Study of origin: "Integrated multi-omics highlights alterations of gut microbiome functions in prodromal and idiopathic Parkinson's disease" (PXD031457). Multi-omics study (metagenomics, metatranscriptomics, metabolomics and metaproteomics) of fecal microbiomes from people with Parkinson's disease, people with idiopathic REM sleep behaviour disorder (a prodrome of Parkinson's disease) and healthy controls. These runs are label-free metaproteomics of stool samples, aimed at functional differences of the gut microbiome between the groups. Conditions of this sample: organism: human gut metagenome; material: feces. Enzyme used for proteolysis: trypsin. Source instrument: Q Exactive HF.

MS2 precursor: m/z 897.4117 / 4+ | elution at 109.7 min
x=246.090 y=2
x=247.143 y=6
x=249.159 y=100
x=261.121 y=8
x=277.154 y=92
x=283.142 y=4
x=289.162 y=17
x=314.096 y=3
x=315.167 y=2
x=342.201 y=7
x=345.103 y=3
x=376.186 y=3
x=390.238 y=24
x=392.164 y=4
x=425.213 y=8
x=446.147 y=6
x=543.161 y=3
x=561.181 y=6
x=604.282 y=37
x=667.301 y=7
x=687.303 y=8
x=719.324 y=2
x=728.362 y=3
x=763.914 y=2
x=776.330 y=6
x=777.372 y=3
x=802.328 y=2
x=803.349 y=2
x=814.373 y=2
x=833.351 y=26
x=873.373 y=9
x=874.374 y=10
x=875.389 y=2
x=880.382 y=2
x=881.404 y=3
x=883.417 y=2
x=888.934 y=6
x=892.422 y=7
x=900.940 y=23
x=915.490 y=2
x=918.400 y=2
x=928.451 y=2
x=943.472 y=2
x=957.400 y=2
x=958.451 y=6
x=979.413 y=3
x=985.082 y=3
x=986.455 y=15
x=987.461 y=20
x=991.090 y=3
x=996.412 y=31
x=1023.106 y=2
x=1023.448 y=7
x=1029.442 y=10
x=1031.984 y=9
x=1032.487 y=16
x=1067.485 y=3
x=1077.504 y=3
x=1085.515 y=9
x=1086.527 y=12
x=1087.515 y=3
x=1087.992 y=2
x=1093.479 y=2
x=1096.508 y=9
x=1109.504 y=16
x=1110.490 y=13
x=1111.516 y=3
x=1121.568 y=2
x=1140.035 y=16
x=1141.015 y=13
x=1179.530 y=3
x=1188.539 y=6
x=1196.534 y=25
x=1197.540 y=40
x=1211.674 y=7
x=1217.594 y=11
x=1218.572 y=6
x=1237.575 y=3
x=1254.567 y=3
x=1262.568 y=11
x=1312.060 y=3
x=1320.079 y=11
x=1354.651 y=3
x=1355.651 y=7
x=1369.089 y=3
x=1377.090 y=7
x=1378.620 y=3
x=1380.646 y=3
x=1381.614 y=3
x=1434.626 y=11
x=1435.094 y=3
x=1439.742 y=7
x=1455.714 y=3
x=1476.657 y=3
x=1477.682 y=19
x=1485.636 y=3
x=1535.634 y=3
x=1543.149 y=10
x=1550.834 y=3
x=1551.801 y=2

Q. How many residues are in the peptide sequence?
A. It contains 30 residues.

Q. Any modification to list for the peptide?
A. No modifications to list.

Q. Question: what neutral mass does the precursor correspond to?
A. Take the m/z, subtract 1.00728, multiply what remains by 4, and you get 3585.618 Da.

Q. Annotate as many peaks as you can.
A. 289.16 y2; 604.28 y4; 776.33 y6; 833.35 y7; 996.41 y8; 1109.50 y9; 1196.53 y10; 667.30 y11^2; 1434.63 y12; 900.94 y15^2; 958.45 y16^2; 1031.98 y17^2; 1096.51 y18^2; 1140.04 y19^2; 1262.57 y21^2; 1320.08 y22^2; 880.38 y22^3; 1377.09 y23^2; 918.40 y23^3; 277.15 b2; 390.24 b3; 814.37 y14-17^2; 892.42 y15-17^2; 1087.52 y18-18^2; 1087.99 y18-17^2; 1188.54 y20-17^2; 249.16 a2; 246.09 internal-MN; 342.20 internal-LLD; 345.10 internal-DND; 446.15 internal-DTDN; 1032.49 y17^2+i

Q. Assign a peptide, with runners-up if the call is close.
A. LYLLDTDNDMNSEFDRPITHSLYGGDWENR, 0.99

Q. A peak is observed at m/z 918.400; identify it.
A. m/z 918.400 represents y23^3, namely the last 23 residues (NDMNSEFDRPITHSLYGGDWENR), charge 3+.

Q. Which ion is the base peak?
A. m/z 249.159 is labelled a2, which refers to the first 2 residues (LY), charge 1+, minus CO.

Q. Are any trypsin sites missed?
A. Missed sites: 0.

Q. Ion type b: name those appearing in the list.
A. b2 and b3.